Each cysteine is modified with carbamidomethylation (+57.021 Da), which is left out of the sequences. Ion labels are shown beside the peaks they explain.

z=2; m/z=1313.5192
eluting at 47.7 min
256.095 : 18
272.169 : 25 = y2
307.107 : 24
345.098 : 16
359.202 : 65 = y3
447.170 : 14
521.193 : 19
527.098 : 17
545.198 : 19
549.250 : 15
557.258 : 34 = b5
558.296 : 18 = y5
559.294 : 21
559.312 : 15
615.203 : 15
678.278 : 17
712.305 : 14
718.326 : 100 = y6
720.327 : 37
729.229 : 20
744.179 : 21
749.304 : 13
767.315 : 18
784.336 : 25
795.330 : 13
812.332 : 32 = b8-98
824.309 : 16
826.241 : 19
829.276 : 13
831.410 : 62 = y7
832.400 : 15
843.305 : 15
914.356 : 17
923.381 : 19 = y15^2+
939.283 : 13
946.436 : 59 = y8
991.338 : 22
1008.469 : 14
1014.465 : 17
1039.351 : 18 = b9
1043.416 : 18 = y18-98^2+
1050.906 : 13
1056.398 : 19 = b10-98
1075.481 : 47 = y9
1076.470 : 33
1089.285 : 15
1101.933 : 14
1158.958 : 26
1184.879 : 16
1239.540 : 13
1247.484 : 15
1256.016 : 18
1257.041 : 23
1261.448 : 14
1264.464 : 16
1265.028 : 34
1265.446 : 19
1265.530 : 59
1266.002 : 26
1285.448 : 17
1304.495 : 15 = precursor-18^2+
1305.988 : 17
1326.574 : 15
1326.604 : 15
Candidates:
#1 LVDDNGS(ph)EEDFSYEDLCQASPR (uncertain, 55%)
#2 LVDDNGSEEDFS(ph)YEDLCQASPR (uncertain, 45%)
Protein: Spermatogenesis-associated protein 13 (SPATA13, Q96N96)
Taxon: Homo sapiens

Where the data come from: Sample origin: Homo sapiens. Protease for the digest: trypsin. For these measurements the instrument was autoflex.